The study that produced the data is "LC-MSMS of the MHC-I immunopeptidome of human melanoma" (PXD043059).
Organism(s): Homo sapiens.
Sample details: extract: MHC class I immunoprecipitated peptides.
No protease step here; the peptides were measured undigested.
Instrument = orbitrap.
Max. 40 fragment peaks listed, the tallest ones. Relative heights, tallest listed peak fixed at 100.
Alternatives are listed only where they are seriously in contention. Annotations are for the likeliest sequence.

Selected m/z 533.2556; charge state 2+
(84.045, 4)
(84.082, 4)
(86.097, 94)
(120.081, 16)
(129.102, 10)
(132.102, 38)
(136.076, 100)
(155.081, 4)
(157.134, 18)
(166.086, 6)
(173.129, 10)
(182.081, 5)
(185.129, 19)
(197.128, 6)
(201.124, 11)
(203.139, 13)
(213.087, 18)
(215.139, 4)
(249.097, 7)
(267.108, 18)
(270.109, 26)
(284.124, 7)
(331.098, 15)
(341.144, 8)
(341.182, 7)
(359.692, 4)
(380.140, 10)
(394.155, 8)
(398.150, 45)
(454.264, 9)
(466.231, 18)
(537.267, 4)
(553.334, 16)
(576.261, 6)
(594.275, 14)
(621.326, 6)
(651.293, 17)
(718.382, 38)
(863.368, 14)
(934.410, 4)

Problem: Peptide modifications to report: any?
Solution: Modifications to report: none.

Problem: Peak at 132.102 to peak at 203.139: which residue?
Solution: Difference 71.037, in line with alanine (A) (residue mass 71.037).

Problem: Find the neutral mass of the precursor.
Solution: 1064.497 Da. Working: subtract the proton mass 1.00728 from the m/z, then multiply by 2.

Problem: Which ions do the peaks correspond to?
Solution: 132.10 (y1), 203.14 (y2), 267.11 (b2), 398.15 (b3), 594.28 (b5), 651.29 (b6), 863.37 (b8), 934.41 (b9), 185.13 (y2-18), 249.10 (b2-18), 380.14 (b3-18), 576.26 (b5-18), 155.08 (internal GP), 197.13 (internal PV), 213.09 (internal PD), 270.11 (internal GPD), 284.12 (internal PDA), 341.14 (internal GPDA), 466.23 (internal PVGPD), 537.27 (internal PVGPDA), 84.05 (imm. E-18), 86.10 (imm. L/I)

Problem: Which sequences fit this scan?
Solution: EHMPVGPDAI - 99%

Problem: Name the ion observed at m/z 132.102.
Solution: At m/z 132.102: y1, corresponding to the last residue (I), charge 1+.